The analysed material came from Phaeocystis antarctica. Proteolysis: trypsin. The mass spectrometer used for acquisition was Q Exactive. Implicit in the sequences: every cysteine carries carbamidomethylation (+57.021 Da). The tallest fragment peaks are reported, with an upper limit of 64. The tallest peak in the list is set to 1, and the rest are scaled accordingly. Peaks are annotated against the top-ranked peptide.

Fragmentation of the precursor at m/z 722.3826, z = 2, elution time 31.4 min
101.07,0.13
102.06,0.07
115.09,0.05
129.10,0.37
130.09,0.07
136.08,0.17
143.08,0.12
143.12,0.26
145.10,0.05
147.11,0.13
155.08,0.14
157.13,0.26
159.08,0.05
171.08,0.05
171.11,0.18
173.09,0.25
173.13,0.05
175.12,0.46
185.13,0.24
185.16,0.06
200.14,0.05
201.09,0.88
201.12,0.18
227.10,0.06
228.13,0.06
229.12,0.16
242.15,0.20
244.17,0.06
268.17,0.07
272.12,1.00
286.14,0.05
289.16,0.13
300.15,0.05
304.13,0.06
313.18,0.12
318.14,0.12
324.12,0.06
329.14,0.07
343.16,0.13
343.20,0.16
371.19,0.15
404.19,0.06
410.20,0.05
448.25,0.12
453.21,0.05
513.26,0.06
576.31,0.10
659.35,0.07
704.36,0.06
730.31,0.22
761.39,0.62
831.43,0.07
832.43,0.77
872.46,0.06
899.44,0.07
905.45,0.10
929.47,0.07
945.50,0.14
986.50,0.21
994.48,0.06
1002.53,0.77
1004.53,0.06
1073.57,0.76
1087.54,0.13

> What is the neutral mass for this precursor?
1442.751 Da, which is the difference m/z − 1.00728 multiplied by 2.

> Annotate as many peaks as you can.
{"y1": 175.12, "y4": 448.25, "y5": 576.31, "y6": 704.36, "y7": 761.39, "y8": 832.43, "y9": 945.50, "y10": 1002.53, "y11": 1073.57, "b2": 201.09, "b3": 272.12, "b4": 371.19, "a2": 173.09, "a4": 343.20, "AV-CO internal": 143.12, "LA-CO internal": 157.13, "AV internal": 171.11, "LA internal": 185.13, "VAG internal": 228.13, "AVA internal": 242.15, "EAV internal": 300.15, "AGLA internal": 313.18, "imm(Q)": 101.07, "imm(E)": 102.06}

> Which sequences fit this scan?
1. AEAVAGLAGQQSSVR: 99%

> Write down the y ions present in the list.
y1, y4, y5, y6, y7, y8, y9, y10 and y11.

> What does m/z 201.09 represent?
m/z 201.09 = b2; the first 2 residues (AE), charge 1+.